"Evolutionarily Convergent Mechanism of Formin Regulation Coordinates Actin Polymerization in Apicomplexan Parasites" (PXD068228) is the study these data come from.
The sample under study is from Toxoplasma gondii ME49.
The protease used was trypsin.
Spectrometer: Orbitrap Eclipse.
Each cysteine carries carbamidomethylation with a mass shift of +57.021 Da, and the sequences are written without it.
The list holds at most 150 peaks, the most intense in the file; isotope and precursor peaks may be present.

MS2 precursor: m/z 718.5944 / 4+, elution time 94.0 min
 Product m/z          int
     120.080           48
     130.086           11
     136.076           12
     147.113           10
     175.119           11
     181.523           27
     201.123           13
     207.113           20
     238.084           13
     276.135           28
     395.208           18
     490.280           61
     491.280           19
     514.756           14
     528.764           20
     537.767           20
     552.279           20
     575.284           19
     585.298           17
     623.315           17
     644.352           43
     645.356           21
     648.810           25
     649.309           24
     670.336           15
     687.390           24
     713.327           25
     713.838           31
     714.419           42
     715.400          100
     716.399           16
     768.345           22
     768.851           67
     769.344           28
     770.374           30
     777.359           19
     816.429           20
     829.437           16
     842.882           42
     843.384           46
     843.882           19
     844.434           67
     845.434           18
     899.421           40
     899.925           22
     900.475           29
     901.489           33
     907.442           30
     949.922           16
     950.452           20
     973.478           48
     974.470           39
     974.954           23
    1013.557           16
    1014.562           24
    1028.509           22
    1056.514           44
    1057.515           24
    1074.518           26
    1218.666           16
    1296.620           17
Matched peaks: y1 +K = 147.11, y5 = 552.28, y6 +A = 623.32, y7 +F = 770.37, y8 +H = 907.44, y10(2+) +NQ = 575.28, y11 +F = 1296.62, y11(2+) = 648.81, y12(2+) +E = 713.33, y13(2+) +Q = 777.36, y14(2+) +M = 842.88, y15(2+) +L = 899.42, b4 = 490.28, b6 +PG = 644.35, b7 +A = 715.40, b8 +E = 844.43, b9 +E = 973.48, b10 +T = 1074.52, b10(2+) = 537.77, y1-NH3 = 130.09, y13-H2O(2+) = 768.35, y13-NH3(2+) = 768.85, b10-H2O = 1056.51, b10-H2O(2+) = 528.76, b11-H2O(2+) = 585.30, a7 = 687.39, Imm-F = 120.08, Imm-Y = 136.08, b4 M+1 = 491.28, b6 M+1 = 645.36, y11(2+) M+1 = 649.31, b7 M+1 = 716.40, y14(2+) M+1 = 843.38, y14(2+) M+2 = 843.88, b8 M+1 = 845.43, y15(2+) M+1 = 899.93, b10-H2O M+1 = 1057.52
Leading candidate: RYGLPGAEETLMQEFNQHFASGNFK
Est. probability: 99%
Formula: C128H187N35O39S | Monoisotopic mass: 2870.3446 Da | Explained intensity: 68% | From protein: Clathrin heavy chain (TGME49_290950, S8G8J0)
Probably co-isolated: FAGFLADPDILTR [z=2] - y1 = 175.12, b3 = 276.14, y6 = 714.42, y7 = 829.44, y8 = 900.48, y9 = 1013.56